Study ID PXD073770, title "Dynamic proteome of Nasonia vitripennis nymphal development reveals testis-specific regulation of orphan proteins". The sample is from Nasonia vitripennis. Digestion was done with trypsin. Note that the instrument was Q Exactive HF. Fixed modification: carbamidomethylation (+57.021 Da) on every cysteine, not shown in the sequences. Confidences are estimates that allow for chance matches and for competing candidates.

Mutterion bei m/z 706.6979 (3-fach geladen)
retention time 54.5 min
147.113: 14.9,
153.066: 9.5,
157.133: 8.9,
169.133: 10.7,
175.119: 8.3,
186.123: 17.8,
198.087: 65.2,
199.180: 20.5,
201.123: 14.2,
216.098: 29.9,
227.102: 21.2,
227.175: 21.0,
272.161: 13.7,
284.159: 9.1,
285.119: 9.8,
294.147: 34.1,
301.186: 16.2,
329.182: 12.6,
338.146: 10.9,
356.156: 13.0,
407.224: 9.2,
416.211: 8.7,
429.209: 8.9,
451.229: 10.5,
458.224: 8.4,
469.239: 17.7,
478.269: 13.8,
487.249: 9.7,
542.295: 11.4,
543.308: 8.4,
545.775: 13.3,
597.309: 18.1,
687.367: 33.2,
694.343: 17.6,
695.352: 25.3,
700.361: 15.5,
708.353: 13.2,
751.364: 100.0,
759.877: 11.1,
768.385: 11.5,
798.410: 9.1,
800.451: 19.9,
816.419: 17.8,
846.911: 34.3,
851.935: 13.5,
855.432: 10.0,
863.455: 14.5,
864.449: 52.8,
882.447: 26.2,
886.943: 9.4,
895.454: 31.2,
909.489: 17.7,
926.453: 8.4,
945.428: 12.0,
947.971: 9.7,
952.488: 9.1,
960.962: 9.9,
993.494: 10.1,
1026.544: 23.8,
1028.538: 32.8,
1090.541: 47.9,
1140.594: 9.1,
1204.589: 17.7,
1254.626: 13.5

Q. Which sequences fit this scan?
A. {"GSALSALEGKNPEIGSEAIM(+15.99)K": 0.99}

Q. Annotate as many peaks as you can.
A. 147.113 y1, 186.123 int GK, 198.087 b3-18, 201.123 int LS, 216.098 b3, 227.102 int PE, 272.161 int SAL, 294.147 y2, 301.186 a4, 329.182 b4, 416.211 b5, 429.209 int EGKN, 469.239 b6-18, 478.269 y4, 487.249 b6, 545.775 y10^2, 687.367 y7-64, 694.343 y6, 695.352 y13^2, 751.364 y7, 759.877 y14^2, 768.385 b9-18, 800.451 y8-64, 816.419 y15^2, 851.935 y16^2, 863.455 y17-64^2, 864.449 y8, 886.943 y17-17^2, 895.454 y17^2, 993.494 y9, 1026.544 y10-64, 1028.538 b11, 1090.541 y10, 1140.594 y11-64, 1204.589 y11, 1254.626 b13

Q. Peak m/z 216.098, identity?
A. For m/z 216.098, the assignment is b3: the first 3 residues (GSA), charge 1+.

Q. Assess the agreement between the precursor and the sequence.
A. The calculated value is m/z 706.6964, and the resulting error is +2.1 ppm.